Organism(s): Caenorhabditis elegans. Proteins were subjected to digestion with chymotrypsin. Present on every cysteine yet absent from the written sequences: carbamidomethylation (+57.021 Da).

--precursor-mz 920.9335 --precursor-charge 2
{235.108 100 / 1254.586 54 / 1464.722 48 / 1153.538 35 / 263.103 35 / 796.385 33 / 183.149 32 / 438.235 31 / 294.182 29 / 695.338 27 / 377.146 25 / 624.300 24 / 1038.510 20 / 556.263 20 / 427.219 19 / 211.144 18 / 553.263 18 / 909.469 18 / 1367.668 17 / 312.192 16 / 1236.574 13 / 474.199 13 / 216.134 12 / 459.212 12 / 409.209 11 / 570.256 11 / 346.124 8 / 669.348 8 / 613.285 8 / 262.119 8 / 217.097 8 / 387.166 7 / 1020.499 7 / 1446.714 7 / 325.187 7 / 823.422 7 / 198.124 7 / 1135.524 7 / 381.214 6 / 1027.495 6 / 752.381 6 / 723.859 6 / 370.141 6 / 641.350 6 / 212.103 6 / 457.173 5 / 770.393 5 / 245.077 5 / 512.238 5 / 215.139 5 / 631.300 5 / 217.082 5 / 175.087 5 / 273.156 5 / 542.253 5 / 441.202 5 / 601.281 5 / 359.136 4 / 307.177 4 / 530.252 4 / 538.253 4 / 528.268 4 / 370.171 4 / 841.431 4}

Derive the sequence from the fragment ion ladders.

Precursor m/z 920.9335, charge 2+, neutral mass 1839.852 Da.

With water plus a proton (19.018) as the starting point, the y ladder from the C-terminus reads:
y2 294.182: +275.164 = a gap that fits F + K (order open)
y3 381.214: +87.032 = S
y4 438.235: +57.021 = G
y5 553.263: +115.028 = D
y6 624.300: +71.037 = A
y7 695.338: +71.038 = A
y8 796.385: +101.047 = T
y9 909.469: +113.084 = L/I
y10 1038.510: +129.041 = E
y11 1153.538: +115.028 = D
y12 1254.586: +101.048 = T
y13 1367.668: +113.082 = L/I
y14 1464.722: +97.054 = P
From: last y ion; to: whole peptide (MH+); difference: 376.14 = an unread stretch

b fragments, read from the N-terminus, starting with one proton (1.007):
b2 263.103: +262.096 = a gap that fits D + F, or M + M (order open)
b3 377.146: +114.043 = N
b4 474.199: +97.053 = P

Sequence with mass gaps: <262.096>NPLTDELTAADGS<275.164>. Any L could be I.

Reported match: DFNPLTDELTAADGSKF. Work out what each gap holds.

DF accounts for the 262.096 gap (calc. 262.095).
KF accounts for the 275.164 gap (calc. 275.163).
Its calculated mass is 1839.853 Da, and the precursor gives 1839.852.

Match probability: 99%
Annotation: 294.182 y2 +KF | 381.214 y3 +S | 438.235 y4 +G | 553.263 y5 +D | 624.300 y6 +A | 695.338 y7 +A | 796.385 y8 +T | 909.469 y9 +L | 1038.510 y10 +E | 1153.538 y11 +D | 1254.586 y12 +T | 1367.668 y13 +L | 1464.722 y14 +P | 263.103 b2 +DF | 377.146 b3 +N | 474.199 b4 +P | 1020.499 y10-H2O | 1135.524 y11-H2O | 1236.574 y12-H2O | 1446.714 y14-H2O | 723.859 y14-H2O++ | 359.136 b3-H2O | 457.173 b4-NH3 | 570.256 b5-NH3 | 235.108 a2 | 183.149 int(PL-CO) | 198.124 int(SK-H2O) | 211.144 int(PL) | 212.103 int(NP) | 215.139 int(LT) | 216.134 int(SK) | 217.082 int(TD) | 245.077 int(DE) | 262.119 int(FN) | 273.156 int(GSK) | 312.192 int(PLT) | 325.187 int(NPL) | 346.124 int(TDE) | 427.219 int(PLTD) | 459.212 int(LTDE) | 556.263 int(PLTDE) | 669.348 int(PLTDEL)